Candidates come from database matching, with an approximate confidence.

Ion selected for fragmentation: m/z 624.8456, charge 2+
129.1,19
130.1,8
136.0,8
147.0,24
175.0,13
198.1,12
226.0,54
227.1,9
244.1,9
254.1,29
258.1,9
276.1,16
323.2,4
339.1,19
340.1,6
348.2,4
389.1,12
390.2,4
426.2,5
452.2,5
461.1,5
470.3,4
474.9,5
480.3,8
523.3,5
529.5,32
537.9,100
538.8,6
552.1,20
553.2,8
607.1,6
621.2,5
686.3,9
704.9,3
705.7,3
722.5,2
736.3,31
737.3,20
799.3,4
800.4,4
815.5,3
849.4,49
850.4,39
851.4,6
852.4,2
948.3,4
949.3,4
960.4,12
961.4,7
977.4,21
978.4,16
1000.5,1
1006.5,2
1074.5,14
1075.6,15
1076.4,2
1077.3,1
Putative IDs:
1) SSPQLLAYLEK, 0.99
Mods: none | Molecular formula: C57H93N13O18 | Monoisotopic mass: 1247.6762 Da | Observed mass: 1247.677 Da
Matched peaks:
129.1 y1-H2O
136.0 Imm-Y
147.0 y1 or a2
175.0 b2
244.1 a3
254.1 b3-H2O
258.1 y2-H2O
276.1 y2
389.1 y3
390.2 y3 M+1
537.9 y9++
552.1 y4
553.2 y4 M+1
736.3 y6
737.3 y6 M+1
849.4 y7
960.4 y8-NH3
961.4 y8-NH3 M+1
977.4 y8
978.4 y8 M+1
1074.5 y9

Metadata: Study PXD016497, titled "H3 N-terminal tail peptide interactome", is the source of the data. Organism(s): Xenopus laevis. Recorded for this sample: material: egg extract; extract: biotinylated H3.3 N-terminal tail peptide pull-down, streptavidin beads. Digest: trypsin. Spectra were acquired by HCD fragmentation; the instrument was Orbitrap Fusion. Low-resolution MS/MS; allow 0.5 m/z on fragment masses.